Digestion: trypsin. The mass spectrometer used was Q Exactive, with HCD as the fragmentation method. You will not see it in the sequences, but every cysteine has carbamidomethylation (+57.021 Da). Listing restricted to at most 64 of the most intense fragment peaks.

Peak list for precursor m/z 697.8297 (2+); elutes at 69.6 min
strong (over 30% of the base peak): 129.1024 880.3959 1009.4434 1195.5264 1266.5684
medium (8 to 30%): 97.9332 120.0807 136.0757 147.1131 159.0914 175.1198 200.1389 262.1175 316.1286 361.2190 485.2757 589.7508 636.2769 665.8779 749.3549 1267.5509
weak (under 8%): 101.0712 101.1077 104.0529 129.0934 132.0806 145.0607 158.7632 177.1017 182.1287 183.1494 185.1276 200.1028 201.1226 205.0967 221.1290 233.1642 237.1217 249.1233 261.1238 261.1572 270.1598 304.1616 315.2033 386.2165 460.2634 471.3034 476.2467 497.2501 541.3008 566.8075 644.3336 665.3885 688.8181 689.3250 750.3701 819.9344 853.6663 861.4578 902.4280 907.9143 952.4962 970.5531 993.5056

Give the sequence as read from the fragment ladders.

Since the precursor at m/z 697.8297 has charge 2+, its neutral mass is 1393.645 Da.

Start at 19.018 (water plus a proton) and follow the y series from the C-terminus:
y1 175.1198: +156.1020 = R
y(n) 361.2190: +186.0992 = a gap consistent with W, or S + V
y(n) 476.2467: +115.0277 = D
y(n) 636.2769: +160.0302 = C(+57.02)
y(n) 749.3549: +113.0780 = L/I
y(n) 880.3959: +131.0410 = M
y(n) 1009.4434: +129.0475 = E
y(n) 1195.5264: +186.0830 = W
y(n) 1266.5684: +71.0420 = A
Step from the final y ion to the whole peptide (MH+): 128.08 = K

b ladder (N-terminus first), start = proton (1.007):
b2 200.1389: +199.1316 = a gap consistent with A + K
b3 386.2165: +186.0776 = W

Result: KAWEMLCD{186.0992}R, incomplete where a mass is shown. I and L are not distinguished.

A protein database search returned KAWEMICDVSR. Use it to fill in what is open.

186.0992 = VS (calculated 186.100)
Total: 1393.648 Da calculated, 1393.645 Da from the precursor.

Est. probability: 99%
Ion assignments: 175.1198 is y1 +R; 361.2190 is y3 +VS; 476.2467 is y4 +D; 636.2769 is y5 +C; 749.3549 is y6 +I; 880.3959 is y7 +M; 1009.4434 is y8 +E; 1195.5264 is y9 +W; 1266.5684 is y10 +A; 200.1389 is b2 +KA; 386.2165 is b3 +W; 589.7508 is y9-NH3++; 182.1287 is b2-H2O; 497.2501 is b4-H2O; 101.1077 is a1; 688.8181 is precursor-H2O++; 689.3250 is precursor-NH3++; 316.1286 is int WE; 104.0529 is imm(M); 159.0914 is imm(W)